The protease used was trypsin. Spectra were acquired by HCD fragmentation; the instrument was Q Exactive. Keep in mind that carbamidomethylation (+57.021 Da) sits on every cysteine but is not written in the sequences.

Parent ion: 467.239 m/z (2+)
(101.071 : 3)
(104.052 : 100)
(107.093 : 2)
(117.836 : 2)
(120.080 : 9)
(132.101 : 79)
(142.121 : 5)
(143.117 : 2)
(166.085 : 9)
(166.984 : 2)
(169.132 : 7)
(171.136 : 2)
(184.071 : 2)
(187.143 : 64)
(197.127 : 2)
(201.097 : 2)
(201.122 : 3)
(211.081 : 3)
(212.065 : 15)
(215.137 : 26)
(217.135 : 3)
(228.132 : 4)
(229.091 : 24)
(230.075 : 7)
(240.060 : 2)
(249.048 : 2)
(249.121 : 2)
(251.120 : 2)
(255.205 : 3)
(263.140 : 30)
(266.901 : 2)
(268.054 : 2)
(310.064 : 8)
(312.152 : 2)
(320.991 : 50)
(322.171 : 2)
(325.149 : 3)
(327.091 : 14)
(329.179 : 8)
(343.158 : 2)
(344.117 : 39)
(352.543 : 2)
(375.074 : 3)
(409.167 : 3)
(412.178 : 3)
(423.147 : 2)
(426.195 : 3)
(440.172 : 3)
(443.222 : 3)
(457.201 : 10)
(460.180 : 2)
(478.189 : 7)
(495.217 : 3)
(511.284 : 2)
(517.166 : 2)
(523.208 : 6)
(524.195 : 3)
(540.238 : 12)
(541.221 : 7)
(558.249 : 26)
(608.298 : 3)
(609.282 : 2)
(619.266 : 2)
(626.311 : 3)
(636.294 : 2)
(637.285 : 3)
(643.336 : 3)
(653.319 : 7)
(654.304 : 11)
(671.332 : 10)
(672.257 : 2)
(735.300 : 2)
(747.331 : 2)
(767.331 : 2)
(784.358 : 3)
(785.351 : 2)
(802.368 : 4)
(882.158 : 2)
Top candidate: TLNNDIML (confident)
Formula: C39H68N10O14S; Calculated mass: 932.4637 Da; Matched intensity: 69%; Bonds covered: 6 of 7; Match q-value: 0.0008; Species: Bos taurus; Precursor neutral mass: 932.463 Da; Termini: one end was not made by the enzyme; Residues whose order the peaks leave open: T1-L2
Interpreted peaks:
104.052,imm(M)
132.101,y1+
187.143,a2+
197.127,b2-H2O+
201.097,int. NN-CO
215.137,b2+
228.132,int. LN
229.091,int. NN
230.075,int. ND
263.140,y2+
312.152,b3-NH3+
329.179,b3+
343.158,int. NDI
344.117,int. NND
426.195,b4-NH3+
443.222,b4+
457.201,int. LNND
540.238,b5-H2O+
541.221,b5-NH3+
558.249,b5+
643.336,a6+
653.319,b6-H2O+
654.304,b6-NH3+
671.332,b6+
784.358,b7-H2O+
785.351,b7-NH3+
802.368,b7+